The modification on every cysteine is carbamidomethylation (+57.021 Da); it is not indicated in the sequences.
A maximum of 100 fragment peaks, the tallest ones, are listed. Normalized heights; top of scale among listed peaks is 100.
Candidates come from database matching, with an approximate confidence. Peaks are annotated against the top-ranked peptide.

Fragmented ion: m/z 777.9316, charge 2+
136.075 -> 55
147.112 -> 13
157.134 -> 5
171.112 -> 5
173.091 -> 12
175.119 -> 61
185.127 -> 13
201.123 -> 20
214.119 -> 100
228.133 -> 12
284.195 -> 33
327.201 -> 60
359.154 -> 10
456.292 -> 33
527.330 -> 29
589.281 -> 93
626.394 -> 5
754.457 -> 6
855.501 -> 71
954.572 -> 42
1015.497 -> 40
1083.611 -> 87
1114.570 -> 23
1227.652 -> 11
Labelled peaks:
y1 175.119
y4 456.292
y5 527.330
y6 626.394
y7 754.457
y8 855.501
y9 954.572
y10 1083.611
b2 173.091
b4 359.154
internal LA-CO 157.134
internal GI 171.112
internal LA 185.127
internal VT 201.123
internal QV 228.133
Potential peptides: {"ATEGIEVTQVAPLAR": "99%"}
PTMs: none
Elemental formula: C67H115N19O23
Mass error: +4.7 ppm
Matched intensity: 49%
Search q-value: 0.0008
Measured neutral mass: 1553.849 Da

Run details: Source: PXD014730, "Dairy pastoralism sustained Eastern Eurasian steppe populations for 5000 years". Sample details: organism: Homo sapiens (ancient); material: dental calculus; extract: demineralized, SP3 protein extraction. Proteins were digested with trypsin. Instrument = Q Exactive.